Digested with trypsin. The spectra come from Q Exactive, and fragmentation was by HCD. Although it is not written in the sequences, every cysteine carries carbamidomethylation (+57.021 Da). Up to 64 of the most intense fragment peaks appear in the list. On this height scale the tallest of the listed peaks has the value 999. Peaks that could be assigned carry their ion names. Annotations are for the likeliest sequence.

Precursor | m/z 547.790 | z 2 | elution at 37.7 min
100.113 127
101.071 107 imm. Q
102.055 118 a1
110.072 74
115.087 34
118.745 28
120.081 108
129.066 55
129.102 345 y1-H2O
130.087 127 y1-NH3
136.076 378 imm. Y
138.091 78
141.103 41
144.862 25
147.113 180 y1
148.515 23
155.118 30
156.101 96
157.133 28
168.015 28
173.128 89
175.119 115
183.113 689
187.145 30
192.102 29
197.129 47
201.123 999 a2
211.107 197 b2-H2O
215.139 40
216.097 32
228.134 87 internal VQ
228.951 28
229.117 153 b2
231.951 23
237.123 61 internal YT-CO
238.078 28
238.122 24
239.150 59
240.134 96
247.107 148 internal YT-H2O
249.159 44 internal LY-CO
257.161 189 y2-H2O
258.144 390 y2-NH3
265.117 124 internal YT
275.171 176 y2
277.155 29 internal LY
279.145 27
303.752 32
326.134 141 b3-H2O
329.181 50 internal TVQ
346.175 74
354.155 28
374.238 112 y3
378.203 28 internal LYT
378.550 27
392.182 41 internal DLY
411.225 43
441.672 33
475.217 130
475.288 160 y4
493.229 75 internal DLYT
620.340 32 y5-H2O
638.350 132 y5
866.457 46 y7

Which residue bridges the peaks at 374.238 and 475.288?
They sit 101.050 apart, and that matches threonine (T) (residue mass 101.048).

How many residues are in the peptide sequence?
Residue count: 9.

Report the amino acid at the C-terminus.
Lysine (K)

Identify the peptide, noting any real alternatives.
{"EVDLYTVQK": "very strong, 99%"}

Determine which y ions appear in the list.
y1, y2, y3, y4, y5 and y7.

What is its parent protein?
type I protein arginine methyltransferase (CG6554, C0MJ37), residues 259 to 267; it is shared, with other genes numbering 1.